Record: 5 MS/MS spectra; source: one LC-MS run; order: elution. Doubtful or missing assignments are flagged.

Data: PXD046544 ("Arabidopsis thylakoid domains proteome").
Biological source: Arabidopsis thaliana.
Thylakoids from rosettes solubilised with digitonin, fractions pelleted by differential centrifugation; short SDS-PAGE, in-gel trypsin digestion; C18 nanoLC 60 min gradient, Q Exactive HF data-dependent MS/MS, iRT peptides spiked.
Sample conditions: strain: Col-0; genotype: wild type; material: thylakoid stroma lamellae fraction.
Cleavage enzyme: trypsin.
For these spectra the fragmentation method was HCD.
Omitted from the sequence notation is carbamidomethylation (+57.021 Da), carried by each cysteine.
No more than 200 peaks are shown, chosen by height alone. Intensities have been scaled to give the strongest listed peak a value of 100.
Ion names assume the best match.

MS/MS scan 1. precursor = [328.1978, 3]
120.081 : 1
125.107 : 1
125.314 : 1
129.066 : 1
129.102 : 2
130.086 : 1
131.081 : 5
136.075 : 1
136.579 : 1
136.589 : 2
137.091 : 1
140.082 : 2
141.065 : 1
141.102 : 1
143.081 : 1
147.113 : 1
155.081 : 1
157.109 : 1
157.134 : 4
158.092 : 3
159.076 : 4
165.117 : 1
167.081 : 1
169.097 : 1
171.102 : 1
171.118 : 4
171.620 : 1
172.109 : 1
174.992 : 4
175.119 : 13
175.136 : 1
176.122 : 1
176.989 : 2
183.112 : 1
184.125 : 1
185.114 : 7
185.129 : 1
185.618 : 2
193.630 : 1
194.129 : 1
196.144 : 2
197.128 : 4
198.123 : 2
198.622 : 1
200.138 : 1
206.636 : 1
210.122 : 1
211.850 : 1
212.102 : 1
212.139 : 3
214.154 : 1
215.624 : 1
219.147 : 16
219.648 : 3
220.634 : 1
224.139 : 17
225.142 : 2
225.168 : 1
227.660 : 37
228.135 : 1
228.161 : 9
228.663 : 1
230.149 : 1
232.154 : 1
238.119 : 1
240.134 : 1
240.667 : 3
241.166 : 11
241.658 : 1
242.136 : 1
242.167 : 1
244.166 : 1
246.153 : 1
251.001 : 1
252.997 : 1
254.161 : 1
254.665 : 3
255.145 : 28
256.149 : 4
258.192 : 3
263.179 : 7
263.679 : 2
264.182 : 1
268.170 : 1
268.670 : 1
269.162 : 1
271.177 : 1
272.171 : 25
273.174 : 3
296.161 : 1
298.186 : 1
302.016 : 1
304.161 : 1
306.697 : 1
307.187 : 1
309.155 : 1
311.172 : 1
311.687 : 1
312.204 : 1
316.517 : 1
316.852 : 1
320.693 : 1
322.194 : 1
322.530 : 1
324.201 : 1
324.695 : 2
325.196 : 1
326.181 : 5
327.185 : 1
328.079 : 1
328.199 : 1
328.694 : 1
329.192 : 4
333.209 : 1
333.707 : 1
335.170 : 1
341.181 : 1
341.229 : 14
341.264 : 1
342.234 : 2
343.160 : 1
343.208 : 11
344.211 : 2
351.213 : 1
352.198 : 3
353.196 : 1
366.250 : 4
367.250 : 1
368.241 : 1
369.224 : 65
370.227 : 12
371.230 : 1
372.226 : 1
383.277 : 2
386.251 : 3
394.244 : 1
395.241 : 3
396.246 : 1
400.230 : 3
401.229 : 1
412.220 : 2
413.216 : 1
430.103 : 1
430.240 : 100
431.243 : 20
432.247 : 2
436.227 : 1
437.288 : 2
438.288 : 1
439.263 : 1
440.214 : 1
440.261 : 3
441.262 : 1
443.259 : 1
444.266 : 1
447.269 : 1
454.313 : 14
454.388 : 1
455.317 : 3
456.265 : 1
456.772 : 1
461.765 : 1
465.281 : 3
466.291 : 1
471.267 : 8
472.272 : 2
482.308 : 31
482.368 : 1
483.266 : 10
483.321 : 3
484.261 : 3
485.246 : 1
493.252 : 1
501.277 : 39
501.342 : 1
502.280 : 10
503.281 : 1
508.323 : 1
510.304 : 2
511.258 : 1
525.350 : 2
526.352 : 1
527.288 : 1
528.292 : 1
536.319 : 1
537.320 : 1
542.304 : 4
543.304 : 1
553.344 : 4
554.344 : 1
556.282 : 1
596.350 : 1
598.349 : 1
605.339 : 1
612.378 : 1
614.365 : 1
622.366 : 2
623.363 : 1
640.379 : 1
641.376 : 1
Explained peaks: -
Matches: unassigned

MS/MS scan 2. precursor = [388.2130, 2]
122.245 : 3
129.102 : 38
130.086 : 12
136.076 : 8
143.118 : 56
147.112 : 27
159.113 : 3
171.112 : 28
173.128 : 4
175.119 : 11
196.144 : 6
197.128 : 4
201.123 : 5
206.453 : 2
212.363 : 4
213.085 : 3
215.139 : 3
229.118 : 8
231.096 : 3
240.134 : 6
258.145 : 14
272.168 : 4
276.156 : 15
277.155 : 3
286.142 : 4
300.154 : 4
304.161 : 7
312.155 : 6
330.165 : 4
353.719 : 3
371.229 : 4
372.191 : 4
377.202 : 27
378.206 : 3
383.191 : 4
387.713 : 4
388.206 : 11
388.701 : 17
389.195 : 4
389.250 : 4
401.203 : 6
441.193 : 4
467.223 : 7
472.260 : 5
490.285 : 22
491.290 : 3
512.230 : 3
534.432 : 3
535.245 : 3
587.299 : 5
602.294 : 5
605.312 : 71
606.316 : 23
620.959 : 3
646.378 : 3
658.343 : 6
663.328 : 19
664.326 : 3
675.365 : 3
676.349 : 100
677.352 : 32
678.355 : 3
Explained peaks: 147.112 y1+ +K, 276.156 y2+ +E, 377.202 y3+ +T, 490.285 y4+ +L, 605.312 y5+ +D, 676.349 y6+ +A, 171.112 b2+ +VA, 286.142 b3+ +D, 129.102 y1-H2O+, 130.086 y1-NH3+, 587.299 y5-H2O+, 658.343 y6-H2O+, 330.165 y6-NH3++, 143.118 a2+, 258.145 a3+, 197.128 LT-H2O internal, 201.123 DL-CO internal, 213.085 TE-H2O internal, 215.139 LT internal, 229.118 DL internal, 231.096 TE internal, 300.154 ADL internal, 401.203 ADLT internal, 378.206 y3+ iso1, 491.290 y4+ iso1, 606.316 y5+ iso1, 677.352 y6+ iso1, 678.355 y6+ iso2
Matches:
* VADLTEK, 0.98
Share of listed intensity explained: 74%
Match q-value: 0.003

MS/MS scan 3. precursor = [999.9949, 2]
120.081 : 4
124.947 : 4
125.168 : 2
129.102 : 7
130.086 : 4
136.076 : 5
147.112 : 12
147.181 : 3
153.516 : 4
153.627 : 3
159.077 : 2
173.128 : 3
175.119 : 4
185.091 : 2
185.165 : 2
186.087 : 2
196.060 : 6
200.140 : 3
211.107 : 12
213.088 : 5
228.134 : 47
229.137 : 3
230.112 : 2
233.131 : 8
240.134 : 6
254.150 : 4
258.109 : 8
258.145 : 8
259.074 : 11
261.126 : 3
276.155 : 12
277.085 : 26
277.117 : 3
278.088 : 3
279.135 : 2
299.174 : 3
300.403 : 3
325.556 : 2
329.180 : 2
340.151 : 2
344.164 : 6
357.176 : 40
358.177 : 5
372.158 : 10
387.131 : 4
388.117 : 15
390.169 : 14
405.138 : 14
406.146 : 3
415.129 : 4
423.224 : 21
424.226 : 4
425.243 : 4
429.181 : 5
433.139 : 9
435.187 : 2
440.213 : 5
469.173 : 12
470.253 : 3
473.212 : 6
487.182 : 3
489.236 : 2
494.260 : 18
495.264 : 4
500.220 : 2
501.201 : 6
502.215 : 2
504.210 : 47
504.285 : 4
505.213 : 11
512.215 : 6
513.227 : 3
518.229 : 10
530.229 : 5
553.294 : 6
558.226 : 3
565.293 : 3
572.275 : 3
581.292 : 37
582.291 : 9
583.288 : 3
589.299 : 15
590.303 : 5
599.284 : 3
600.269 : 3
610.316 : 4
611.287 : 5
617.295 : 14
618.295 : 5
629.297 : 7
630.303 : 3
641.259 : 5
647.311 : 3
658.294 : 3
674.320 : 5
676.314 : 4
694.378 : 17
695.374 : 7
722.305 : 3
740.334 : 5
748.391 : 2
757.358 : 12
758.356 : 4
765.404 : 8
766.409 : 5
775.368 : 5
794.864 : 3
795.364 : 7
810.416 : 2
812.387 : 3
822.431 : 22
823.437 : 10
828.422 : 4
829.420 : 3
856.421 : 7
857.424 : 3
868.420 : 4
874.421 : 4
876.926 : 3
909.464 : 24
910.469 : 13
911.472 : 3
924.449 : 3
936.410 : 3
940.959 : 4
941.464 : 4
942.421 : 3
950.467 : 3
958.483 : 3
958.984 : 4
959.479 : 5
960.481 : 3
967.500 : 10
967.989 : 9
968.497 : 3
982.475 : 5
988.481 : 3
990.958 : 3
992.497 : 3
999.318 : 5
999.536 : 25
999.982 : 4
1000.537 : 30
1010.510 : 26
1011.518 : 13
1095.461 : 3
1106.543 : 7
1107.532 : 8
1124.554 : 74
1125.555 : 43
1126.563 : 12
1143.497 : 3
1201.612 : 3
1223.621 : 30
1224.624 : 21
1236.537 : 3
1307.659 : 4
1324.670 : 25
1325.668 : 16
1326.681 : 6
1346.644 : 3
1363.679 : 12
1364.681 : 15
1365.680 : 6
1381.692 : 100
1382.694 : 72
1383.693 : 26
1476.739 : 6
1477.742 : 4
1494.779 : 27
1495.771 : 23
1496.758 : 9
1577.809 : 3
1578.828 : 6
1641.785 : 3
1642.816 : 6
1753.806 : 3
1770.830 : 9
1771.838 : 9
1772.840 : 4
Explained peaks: -
Matches: no confident match

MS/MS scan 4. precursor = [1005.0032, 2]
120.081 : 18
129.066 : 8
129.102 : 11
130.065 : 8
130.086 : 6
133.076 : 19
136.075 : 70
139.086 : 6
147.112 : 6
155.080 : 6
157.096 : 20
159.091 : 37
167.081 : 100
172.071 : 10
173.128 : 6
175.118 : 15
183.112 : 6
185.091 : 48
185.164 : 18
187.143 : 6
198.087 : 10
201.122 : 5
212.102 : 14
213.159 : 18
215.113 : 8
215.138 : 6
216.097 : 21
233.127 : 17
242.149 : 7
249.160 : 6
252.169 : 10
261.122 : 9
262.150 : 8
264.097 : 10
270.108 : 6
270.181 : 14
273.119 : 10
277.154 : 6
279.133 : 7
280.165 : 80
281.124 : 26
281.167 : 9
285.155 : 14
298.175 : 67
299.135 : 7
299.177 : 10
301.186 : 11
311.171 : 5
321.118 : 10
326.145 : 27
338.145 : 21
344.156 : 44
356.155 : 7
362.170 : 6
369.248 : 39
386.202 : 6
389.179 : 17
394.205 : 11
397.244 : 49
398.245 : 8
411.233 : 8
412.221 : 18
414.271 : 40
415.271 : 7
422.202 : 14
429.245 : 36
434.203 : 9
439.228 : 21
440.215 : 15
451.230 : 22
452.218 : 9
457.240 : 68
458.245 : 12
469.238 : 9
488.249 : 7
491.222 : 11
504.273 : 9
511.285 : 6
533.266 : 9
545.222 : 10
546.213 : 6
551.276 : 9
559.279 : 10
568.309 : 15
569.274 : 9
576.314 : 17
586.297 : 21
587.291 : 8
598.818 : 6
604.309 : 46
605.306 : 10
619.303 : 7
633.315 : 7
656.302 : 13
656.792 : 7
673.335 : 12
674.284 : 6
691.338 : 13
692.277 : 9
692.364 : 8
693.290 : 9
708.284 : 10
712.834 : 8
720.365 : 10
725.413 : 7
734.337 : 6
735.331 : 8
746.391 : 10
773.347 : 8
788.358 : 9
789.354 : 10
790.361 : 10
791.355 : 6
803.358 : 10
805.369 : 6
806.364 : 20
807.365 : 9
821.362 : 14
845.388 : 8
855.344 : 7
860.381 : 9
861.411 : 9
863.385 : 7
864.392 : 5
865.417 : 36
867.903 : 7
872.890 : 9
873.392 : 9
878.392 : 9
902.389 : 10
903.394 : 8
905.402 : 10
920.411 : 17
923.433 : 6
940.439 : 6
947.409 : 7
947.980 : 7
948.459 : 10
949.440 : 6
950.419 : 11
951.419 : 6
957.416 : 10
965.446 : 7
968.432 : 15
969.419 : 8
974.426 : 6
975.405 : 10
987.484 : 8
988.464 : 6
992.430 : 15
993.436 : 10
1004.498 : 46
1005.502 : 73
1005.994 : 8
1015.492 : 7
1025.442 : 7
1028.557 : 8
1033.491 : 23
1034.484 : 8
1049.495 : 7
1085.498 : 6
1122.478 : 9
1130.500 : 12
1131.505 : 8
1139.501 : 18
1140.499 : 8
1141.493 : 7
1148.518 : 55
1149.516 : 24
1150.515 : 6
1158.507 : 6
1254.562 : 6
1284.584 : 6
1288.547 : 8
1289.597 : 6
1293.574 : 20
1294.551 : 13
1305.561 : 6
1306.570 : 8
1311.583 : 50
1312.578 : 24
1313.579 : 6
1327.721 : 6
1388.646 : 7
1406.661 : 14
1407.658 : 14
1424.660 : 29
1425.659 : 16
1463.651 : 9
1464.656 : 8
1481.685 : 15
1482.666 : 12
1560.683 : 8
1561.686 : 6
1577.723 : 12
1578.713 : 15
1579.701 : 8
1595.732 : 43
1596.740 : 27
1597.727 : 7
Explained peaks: -
Matches: unassigned

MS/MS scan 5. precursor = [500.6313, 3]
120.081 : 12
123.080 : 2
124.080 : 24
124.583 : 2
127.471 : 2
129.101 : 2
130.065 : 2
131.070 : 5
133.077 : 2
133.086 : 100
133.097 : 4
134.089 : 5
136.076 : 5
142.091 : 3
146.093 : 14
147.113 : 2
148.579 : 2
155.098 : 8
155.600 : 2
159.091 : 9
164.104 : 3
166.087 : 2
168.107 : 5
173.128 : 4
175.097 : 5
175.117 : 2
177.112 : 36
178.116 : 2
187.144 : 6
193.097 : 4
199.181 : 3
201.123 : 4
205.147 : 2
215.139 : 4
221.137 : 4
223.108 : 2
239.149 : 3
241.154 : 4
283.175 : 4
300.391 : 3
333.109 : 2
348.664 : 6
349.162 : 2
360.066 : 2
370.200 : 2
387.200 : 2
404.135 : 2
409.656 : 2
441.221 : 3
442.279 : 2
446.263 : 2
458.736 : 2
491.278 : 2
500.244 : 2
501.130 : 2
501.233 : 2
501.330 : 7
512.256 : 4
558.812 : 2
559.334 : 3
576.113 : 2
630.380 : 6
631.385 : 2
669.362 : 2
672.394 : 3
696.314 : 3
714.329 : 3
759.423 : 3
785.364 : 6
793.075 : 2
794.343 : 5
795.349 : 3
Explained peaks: -
Matches: none found